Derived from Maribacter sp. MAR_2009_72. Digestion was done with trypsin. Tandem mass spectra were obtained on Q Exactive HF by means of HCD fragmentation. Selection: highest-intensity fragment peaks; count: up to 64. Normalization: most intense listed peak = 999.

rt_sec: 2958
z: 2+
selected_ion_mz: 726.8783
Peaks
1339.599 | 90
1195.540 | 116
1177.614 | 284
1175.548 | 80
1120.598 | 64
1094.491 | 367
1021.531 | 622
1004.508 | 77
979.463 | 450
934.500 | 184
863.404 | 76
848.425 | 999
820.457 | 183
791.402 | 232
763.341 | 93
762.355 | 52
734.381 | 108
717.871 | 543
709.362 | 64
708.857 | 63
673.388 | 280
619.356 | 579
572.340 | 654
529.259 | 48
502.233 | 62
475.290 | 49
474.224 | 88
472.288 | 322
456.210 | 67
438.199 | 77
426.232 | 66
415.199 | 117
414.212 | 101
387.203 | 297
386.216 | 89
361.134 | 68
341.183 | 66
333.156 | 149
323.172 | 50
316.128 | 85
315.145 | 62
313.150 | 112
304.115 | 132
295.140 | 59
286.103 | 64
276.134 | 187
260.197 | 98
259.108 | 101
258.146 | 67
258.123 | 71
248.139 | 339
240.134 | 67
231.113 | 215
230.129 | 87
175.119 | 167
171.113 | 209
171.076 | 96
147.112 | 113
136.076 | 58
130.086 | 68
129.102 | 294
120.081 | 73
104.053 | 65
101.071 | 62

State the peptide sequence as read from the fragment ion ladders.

Precursor m/z 726.8783 at 2+ works out to 1451.742 Da neutral mass.

y ions, from the C-terminus, starting at water plus a proton (19.018):
y1 147.112: +128.094 = K
y2 260.197: +113.085 = L/I
y4 475.290: +215.093 = possibly N + T, or Q + S (order not shown)
y5 572.340: +97.050 = P
y6 673.388: +101.048 = T
y7 820.457: +147.069 = F
y8 934.500: +114.043 = N
y9 1021.531: +87.031 = S
y10 1120.598: +99.067 = V
y11 1177.614: +57.016 = G
Spacing between the final y ion and MH+: 275.14 = possibly F + Q, or K + M(+15.99) (order not shown)

Start at 1.007 (a proton) and follow the b series from the N-terminus:
b2 276.134: +275.127 = possibly F + Q, or K + M(+15.99) (order not shown)
b3 333.156: +57.022 = G

From these steps alone: <gap 275.127>GVSNFTP<gap 215.093>LK. Mass does not tell L from I, so L stands for either.

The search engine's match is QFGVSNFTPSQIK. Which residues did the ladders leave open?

QF accounts for the 275.127 gap (calc. 275.127).
SQ accounts for the 215.093 gap (calc. 215.091).
Its calculated mass is 1451.741 Da, and the precursor gives 1451.742.

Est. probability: 99%
Assigned peaks: y1 = 147.11, y2 = 260.20, y4 = 475.29, y5 = 572.34, y6 = 673.39, y7 = 820.46, y8 = 934.50, y9 = 1021.53, y10 = 1120.60, y11 = 1177.61, b2 = 276.13, b3 = 333.16, y1-H2O = 129.10, y1-NH3 = 130.09, y9-NH3 = 1004.51, b2-H2O = 258.12, b2-NH3 = 259.11, b3-H2O = 315.15, b3-NH3 = 316.13, b4-H2O = 414.21, b4-NH3 = 415.20, b5-NH3 = 502.23, b7-H2O = 762.36, b7-NH3 = 763.34, b8-H2O = 863.40, b11-H2O = 1175.55, a1 = 101.07, a2 = 248.14, prec-H2O(2+) = 717.87, int. PSQ-H2O = 295.14, int. PSQ = 313.15, int. PSQI = 426.23, Imm-F = 120.08
Another precursor seems to contribute: LGSTDMGGDFPTVR (2+), giving b2 = 171.11, y1 = 175.12, b3 = 258.15, y4 = 472.29, y5 = 619.36, y6 = 734.38, y7 = 791.40, y8 = 848.43, y9 = 979.46, y10 = 1094.49, y11 = 1195.54, y13 = 1339.60